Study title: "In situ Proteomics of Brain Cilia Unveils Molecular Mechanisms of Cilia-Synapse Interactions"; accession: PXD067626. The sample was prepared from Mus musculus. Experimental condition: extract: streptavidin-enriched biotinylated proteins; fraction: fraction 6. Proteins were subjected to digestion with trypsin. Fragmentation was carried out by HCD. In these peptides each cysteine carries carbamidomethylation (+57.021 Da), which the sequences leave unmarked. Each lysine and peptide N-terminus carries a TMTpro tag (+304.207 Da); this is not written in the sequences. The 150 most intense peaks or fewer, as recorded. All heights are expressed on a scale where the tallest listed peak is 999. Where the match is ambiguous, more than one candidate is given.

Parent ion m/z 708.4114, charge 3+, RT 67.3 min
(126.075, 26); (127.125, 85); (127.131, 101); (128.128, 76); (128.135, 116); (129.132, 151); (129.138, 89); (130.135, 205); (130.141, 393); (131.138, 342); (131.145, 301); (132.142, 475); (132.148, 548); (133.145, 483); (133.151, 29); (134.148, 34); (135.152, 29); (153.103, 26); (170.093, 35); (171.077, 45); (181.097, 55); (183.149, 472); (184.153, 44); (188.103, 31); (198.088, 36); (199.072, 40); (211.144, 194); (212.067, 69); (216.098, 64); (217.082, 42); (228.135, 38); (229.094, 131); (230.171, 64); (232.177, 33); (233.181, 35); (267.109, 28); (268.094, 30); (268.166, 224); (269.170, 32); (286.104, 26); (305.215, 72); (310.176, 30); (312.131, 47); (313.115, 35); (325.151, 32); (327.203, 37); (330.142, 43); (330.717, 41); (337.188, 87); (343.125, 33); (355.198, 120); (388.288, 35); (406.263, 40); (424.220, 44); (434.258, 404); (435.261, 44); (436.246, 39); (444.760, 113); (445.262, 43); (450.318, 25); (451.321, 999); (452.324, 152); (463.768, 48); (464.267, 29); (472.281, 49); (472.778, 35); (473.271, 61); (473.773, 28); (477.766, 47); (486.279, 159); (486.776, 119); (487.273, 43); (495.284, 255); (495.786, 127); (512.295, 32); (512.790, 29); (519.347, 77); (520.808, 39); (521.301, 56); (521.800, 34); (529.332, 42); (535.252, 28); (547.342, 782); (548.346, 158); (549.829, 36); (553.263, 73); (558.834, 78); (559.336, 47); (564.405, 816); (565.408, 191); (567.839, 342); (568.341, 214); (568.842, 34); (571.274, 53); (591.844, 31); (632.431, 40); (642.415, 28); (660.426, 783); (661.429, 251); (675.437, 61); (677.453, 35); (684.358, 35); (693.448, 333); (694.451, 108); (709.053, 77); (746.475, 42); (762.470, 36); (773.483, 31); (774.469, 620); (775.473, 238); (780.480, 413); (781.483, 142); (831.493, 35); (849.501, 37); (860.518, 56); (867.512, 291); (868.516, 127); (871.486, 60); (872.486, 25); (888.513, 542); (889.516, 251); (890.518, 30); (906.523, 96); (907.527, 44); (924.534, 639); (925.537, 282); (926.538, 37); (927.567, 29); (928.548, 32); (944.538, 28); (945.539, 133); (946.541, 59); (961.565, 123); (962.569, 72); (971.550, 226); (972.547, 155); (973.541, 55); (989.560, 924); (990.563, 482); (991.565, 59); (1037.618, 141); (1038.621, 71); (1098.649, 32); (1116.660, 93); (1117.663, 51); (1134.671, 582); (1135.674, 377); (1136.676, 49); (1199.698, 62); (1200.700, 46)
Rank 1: EIINNTPLGSSELK
Probability correct: 0.99
Mods: only the fixed ones | Monoisotopic mass: 2122.2131 Da | Mass error: -0.3 ppm | Share of listed intensity explained: 86% | Cleavages seen: 13 of 13 | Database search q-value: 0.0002 | From protein: IQ calmodulin-binding motif-containing protein 1 (Iqcb1, Q8BP00) | Location: 34-47 | Taxon: Mus musculus | Neutral mass: 2122.212 Da
Matched peaks: 451.32 = y1, 564.41 = y2, 693.45 = y3, 780.48 = y4, 867.51 = y5, 924.53 = y6, 1037.62 = y7, 1134.67 = y8, 567.84 = y8^2+, 434.26 = b1, 547.34 = b2, 660.43 = b3, 774.47 = b4, 888.51 = b5, 989.56 = b6, 1199.70 = b8, 675.44 = y3-H2O, 762.47 = y4-H2O, 849.50 = y5-H2O, 906.52 = y6-H2O, 1116.66 = y8-H2O, 558.83 = y8-H2O^2+, 529.33 = b2-H2O, 642.42 = b3-H2O, 871.49 = b5-NH3, 971.55 = b6-H2O, 406.26 = a1, 519.35 = a2, 632.43 = a3, 746.48 = a4, 860.52 = a5, 961.57 = a6, 183.15 = internal PL-CO, 188.10 = internal NT-CO, 198.09 = internal NT-H2O, 199.07 = internal SE-H2O, 211.14 = internal PL, 216.10 = internal NT, 217.08 = internal SE, 228.14 = internal IN, 229.09 = internal NN, 268.17 = internal PLG, 312.13 = internal NNT-H2O, 330.14 = internal NNT, 355.20 = internal PLGS, 571.27 = internal PLGSSE, 305.22 = whole tag, 127.13 = reporter ion, 127.13 = reporter ion, 128.13 = reporter ion, 128.14 = reporter ion, 129.13 = reporter ion, 129.14 = reporter ion, 130.14 = reporter ion, 130.14 = reporter ion, 131.14 = reporter ion, 131.15 = reporter ion, 132.14 = reporter ion, 132.15 = reporter ion, 133.15 = reporter ion, 133.15 = reporter ion, 134.15 = reporter ion, 135.15 = reporter ion, 184.15 = internal PL-CO iso1, 269.17 = internal PLG iso1, 435.26 = b1 iso1, 452.32 = y1 iso1, 548.35 = b2 iso1, 559.34 = y8-H2O^2+ iso1, 565.41 = y2 iso1, 568.34 = y8^2+ iso1, 568.84 = y8^2+ iso2, 661.43 = b3 iso1, 694.45 = y3 iso1, 775.47 = b4 iso1, 781.48 = y4 iso1, 868.52 = y5 iso1, 872.49 = b5-NH3 iso1, 889.52 = b5 iso1, 890.52 = b5 iso2, 907.53 = y6-H2O iso1, 925.54 = y6 iso1, 926.54 = y6 iso2, 962.57 = a6 iso1, 972.55 = b6-H2O iso1, 990.56 = b6 iso1, 991.57 = b6 iso2, 1038.62 = y7 iso1, 1117.66 = y8-H2O iso1, 1135.67 = y8 iso1, 1136.68 = y8 iso2, 1200.70 = b8 iso1